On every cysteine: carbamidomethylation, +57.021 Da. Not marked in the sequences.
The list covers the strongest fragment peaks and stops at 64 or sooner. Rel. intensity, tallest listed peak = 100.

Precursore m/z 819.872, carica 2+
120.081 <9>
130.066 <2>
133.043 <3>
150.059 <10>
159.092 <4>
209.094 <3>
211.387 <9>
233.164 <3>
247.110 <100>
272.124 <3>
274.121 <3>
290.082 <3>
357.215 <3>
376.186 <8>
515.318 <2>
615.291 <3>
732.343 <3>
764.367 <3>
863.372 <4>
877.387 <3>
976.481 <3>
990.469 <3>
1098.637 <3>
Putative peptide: FLDIGCGGGLLCEPM [0.90]
PTMs: only the fixed ones
Calculated mass: 1637.7252 Da
Share of listed intensity explained: 76%
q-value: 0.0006
Species: Brucella abortus
Measured neutral mass: 1637.729 Da
Order not shown by the fragments: F1-D3, I4-G9, L11-E13
Ions assigned:
247.110  y2
150.059  y1
120.081  F immonium
376.186  b3
990.469  b10
290.082  int(CE)
877.387  b9
133.043  C(cam) immonium
233.164  a2
274.121  int(LC)

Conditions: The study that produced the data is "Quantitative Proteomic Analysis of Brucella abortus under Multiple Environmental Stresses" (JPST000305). The sample under study is from Brucella abortus. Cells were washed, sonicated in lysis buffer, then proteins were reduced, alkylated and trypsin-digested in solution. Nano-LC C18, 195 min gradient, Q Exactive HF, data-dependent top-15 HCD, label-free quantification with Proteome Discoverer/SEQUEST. Sample conditions: strain: 104-M; material: cells. Proteins were subjected to digestion with trypsin.